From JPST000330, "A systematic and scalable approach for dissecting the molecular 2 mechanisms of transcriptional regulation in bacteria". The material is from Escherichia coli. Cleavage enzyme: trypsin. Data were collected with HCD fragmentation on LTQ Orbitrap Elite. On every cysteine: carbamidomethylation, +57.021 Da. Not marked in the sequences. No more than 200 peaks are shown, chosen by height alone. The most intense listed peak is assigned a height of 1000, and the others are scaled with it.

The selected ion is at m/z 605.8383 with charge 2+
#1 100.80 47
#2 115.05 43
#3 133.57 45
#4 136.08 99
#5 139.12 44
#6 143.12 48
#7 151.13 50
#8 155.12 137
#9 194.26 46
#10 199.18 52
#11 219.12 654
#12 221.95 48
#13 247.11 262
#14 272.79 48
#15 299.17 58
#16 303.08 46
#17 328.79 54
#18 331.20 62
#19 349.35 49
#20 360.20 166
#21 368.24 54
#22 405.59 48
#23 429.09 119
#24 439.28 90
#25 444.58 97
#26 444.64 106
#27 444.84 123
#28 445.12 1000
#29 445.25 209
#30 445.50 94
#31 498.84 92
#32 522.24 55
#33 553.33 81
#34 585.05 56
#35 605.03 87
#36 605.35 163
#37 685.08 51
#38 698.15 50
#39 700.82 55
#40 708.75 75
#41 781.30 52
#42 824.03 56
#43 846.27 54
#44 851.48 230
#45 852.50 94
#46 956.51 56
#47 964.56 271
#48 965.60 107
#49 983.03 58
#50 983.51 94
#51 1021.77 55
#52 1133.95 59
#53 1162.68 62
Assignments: {"219.12": "a2", "247.11": "b2", "299.17": "INA internal", "360.20": "b3", "368.24": "y3", "439.28": "y4", "553.33": "y5", "851.48": "y8", "964.56": "y9"}
Potential peptides: {"M[+15.9949]VINALNANVK[+8.0142]": "99%"}
Elemental formula: C45[13C]6H91N13[15N]2O16S; Bonds covered: 5 of 10; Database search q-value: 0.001; From protein: Malate synthase A (aceB, P08997); Precursor neutral mass: 1209.662 Da; Order not fixed by the main ion series: M1-V2, N4-L6, N9-K11